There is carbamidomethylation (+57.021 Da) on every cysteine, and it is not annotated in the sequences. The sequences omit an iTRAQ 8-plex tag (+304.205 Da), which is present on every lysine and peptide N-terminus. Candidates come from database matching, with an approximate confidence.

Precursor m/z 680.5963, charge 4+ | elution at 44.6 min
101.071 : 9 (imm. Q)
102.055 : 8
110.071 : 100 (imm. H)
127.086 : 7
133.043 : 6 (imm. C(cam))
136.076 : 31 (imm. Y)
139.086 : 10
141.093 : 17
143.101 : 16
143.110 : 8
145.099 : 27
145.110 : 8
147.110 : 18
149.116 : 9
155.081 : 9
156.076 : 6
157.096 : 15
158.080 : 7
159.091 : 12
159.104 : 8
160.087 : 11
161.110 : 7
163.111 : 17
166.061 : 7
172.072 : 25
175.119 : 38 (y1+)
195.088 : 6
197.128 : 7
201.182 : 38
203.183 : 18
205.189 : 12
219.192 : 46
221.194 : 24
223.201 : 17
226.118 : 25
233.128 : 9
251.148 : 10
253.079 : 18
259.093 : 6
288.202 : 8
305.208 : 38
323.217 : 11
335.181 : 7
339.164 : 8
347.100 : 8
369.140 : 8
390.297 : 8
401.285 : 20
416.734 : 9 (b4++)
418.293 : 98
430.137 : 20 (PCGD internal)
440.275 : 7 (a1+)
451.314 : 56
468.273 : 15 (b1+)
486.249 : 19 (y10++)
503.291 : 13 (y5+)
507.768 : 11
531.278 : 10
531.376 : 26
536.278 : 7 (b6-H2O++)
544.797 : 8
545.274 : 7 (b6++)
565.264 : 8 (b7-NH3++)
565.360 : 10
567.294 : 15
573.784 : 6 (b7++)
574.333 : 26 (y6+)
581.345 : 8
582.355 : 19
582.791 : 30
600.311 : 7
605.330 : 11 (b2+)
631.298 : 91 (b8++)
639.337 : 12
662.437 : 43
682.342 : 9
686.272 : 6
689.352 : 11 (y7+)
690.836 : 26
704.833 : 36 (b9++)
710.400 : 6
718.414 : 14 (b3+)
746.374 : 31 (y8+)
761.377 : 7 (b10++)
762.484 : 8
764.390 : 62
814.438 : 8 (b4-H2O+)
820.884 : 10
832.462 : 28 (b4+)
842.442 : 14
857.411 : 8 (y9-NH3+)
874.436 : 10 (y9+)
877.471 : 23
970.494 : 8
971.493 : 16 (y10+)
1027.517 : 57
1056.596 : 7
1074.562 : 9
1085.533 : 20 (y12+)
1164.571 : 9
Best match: YHINPCGDFIIGGPQGDAGLTGR, very high
Monoisotopic mass: 2718.3491 Da
Intensity explained: 33%
Bond coverage: 17 of 22
From protein: S-adenosylmethionine synthase (C7M84_023930, A0A3R7MHS2)
Observed mass: 2718.356 Da

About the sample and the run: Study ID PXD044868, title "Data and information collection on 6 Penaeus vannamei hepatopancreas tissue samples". Origin (species): Penaeus vannamei. Conditions of this sample: material: hepatopancreas; treatment: white spot syndrome virus infection; time: 12 h post infection. Digestion enzyme: trypsin. The experiment used Q Exactive HF as its mass spectrometer.